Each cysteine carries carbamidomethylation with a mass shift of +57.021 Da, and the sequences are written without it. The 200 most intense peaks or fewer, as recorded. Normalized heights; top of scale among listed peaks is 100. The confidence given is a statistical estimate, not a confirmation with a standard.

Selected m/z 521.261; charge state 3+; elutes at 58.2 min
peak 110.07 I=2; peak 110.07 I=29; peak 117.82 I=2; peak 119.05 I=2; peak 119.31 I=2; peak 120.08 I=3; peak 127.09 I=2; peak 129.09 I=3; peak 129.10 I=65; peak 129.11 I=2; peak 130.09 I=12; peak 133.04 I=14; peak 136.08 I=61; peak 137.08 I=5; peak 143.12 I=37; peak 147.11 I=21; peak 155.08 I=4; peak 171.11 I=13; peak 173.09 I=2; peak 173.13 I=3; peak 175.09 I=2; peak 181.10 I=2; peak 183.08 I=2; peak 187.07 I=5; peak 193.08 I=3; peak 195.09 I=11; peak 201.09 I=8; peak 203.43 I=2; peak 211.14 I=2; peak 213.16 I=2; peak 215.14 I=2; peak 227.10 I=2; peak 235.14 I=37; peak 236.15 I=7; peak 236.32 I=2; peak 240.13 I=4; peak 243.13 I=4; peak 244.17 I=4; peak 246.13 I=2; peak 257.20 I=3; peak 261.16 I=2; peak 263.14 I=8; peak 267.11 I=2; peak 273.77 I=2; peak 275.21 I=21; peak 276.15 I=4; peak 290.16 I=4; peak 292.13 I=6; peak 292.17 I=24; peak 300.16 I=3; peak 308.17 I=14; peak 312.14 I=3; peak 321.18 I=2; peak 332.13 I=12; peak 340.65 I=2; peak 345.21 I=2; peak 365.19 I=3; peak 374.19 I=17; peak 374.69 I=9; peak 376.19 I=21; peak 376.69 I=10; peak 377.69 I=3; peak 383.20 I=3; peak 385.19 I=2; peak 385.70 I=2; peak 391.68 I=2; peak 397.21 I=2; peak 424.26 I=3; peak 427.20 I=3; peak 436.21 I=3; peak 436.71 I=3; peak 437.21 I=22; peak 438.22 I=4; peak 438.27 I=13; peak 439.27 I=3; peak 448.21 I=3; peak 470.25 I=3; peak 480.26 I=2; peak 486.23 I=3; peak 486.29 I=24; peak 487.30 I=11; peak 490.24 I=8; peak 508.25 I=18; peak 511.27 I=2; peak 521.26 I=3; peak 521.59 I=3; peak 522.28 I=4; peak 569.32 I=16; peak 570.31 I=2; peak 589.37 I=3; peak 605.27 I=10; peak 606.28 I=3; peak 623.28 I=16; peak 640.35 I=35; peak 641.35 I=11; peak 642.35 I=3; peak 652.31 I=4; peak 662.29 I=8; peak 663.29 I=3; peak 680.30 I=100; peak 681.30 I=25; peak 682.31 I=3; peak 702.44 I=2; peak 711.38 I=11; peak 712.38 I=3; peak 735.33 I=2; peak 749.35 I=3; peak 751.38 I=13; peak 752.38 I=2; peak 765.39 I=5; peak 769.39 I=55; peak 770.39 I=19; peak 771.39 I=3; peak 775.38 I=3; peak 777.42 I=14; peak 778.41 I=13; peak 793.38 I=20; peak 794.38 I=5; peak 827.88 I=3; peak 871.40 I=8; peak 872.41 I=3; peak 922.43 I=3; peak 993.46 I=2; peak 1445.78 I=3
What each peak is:
110.07 immonium H
129.10 y1-H2O
130.09 y1-NH3
136.08 immonium Y
137.08 immonium Y+i
143.12 int GI-CO
147.11 y1
171.11 int GI
173.09 int EA-CO
183.08 int EA-H2O
187.07 int AD
195.09 b2
201.09 int EA
215.14 int IE-CO
243.13 int IE
257.20 y2-H2O
275.21 y2
290.16 b3-H2O
292.17 int YK
300.16 int GIE
308.17 b3
312.14 b6^2
332.13 int EAM
340.65 b7^2
376.19 y6-H2O^2
376.69 y6-H2O^2+i
385.19 y6^2
385.70 y6^2+i
437.21 b4
438.22 b4+i
438.27 y3
439.27 y3+i
470.25 y8^2
490.24 b5-H2O
508.25 b5
521.26 precursor^3
521.59 precursor^3+i
569.32 y4
570.31 y4+i
605.27 b6-H2O
606.28 b6-H2O+i
623.28 b6
640.35 y5
641.35 y5+i
642.35 y5+2i
652.31 a7
662.29 b7-H2O
663.29 b7-H2O+i
680.30 b7
681.30 b7+i
751.38 y6-H2O
752.38 y6-H2O+i
765.39 a8
769.39 y6
770.39 y6+i
771.39 y6+2i
775.38 b8-H2O
793.38 b8
794.38 b8+i
922.43 b9
993.46 b10
Matches:
- HGIEADGIEAMYKK, 99%
Mods: none; Explained intensity: 73%; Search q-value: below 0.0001; From protein: Large ribosomal subunit protein uL18 (NEMVEDRAFT_v1g236834, A7S1I9); Residues: 229-242

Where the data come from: The biological source of the sample is Nematostella vectensis. Enzyme used for proteolysis: trypsin. The measurements used Q Exactive as the mass spectrometer and HCD for fragmentation.